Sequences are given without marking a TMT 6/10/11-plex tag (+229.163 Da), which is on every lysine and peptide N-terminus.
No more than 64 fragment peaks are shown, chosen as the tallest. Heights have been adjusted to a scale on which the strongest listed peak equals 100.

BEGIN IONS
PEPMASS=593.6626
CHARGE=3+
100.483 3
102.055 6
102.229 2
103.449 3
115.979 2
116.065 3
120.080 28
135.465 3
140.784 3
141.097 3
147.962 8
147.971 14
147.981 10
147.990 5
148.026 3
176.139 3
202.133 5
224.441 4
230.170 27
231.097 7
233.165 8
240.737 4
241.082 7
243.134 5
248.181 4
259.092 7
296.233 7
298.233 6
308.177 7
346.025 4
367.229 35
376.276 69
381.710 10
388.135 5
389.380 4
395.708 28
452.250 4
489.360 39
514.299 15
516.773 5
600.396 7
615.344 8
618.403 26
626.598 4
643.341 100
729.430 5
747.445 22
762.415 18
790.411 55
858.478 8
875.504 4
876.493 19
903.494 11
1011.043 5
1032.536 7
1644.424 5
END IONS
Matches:
  HFEFLEEELK (99%)
Modifications: only the fixed ones; Calculated mass: 1777.9656 Da; Error: +0.2 ppm; Matched intensity: 80%; Bonds covered: 9 of 9; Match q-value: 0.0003
Annotated peaks:
- 643.341: b3
- 376.276: y1
- 790.411: b4
- 489.360: y2
- 367.229: b1
- 120.080: imm F
- 395.708: b4^2
- 230.170: cleaved tag
- 618.403: y3
- 747.445: y4
- 876.493: y5
- 762.415: a4
- 514.299: b2
- 903.494: b5
- 615.344: a3
- 858.478: y5-18
- 241.082: internal-EE-18
- 1032.536: b6
- 231.097: internal-EE-28
- 600.396: y3-18
- 259.092: internal-EE
- 102.055: imm E
- 516.773: b6^2
- 729.430: y4-18
- 388.135: internal-EEE
- 243.134: internal-LE
- 875.504: a5
- 452.250: b5^2

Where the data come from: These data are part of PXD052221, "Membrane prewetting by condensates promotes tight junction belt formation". Sample species: Canis lupus familiaris. enzyme=trypsin. Analysis was carried out on Orbitrap Fusion Lumos.